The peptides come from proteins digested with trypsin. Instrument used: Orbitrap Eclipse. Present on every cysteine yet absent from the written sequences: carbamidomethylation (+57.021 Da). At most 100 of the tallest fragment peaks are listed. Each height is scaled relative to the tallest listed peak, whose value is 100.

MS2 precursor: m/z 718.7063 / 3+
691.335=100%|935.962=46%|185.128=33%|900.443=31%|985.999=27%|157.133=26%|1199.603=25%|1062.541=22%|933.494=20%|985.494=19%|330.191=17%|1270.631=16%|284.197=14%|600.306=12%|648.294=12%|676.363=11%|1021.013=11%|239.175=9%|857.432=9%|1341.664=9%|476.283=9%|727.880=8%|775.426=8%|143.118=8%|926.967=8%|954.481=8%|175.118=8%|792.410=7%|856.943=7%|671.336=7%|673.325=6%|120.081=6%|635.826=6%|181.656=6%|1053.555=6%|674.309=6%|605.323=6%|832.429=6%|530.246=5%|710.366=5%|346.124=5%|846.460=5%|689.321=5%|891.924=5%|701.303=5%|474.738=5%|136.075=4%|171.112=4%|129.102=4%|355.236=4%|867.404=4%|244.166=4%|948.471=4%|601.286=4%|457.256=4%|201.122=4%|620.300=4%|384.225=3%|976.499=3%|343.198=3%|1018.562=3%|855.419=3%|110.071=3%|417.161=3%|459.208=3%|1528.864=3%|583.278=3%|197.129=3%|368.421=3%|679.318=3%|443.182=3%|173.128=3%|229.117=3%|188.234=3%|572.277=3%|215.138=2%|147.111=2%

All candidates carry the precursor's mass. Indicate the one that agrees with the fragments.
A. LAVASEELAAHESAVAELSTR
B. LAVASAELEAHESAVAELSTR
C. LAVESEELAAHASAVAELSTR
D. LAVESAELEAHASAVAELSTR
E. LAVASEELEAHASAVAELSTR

Option A: LAVASEELAAHESAVAELSTR. A count of matched b and y ions gives 24 for A, 20 for B, 12 for C, 16 for D and 19 for E.

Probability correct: 0.99
Labelled peaks: imm. H at 110.071, int(AV-CO) at 143.118, a(2)+ at 157.133, int(AV) at 171.112, int(LS-CO) at 173.128, y(1)+ at 175.118, b(2)+ at 185.128, int(LS) at 201.122, b(3)+ at 284.197, int(SEE) at 346.124, b(4)+ at 355.236, int(ASEE) at 417.161, int(SEEL) at 459.208, y(4)+ at 476.283, y(11)++ at 600.306, y(5)+ at 605.323, y(12)++ at 635.826, y(13)++ at 671.336, y(6)+ at 676.363, y(14)++ at 727.880, y(7)+ at 775.426, y(15)++ at 792.410, y(8)+ at 846.460, y(16)++ at 856.943, y(17)-NH3++ at 891.924, y(17)++ at 900.443, y(18)-H2O++ at 926.967, y(9)+ at 933.494, y(18)++ at 935.962, y(19)-H2O++ at 976.499, y(19)++ at 985.494, y(19)++ iso1 at 985.999, y(20)++ at 1021.013, y(10)+ at 1062.541, y(11)+ at 1199.603, y(12)+ at 1270.631, y(13)+ at 1341.664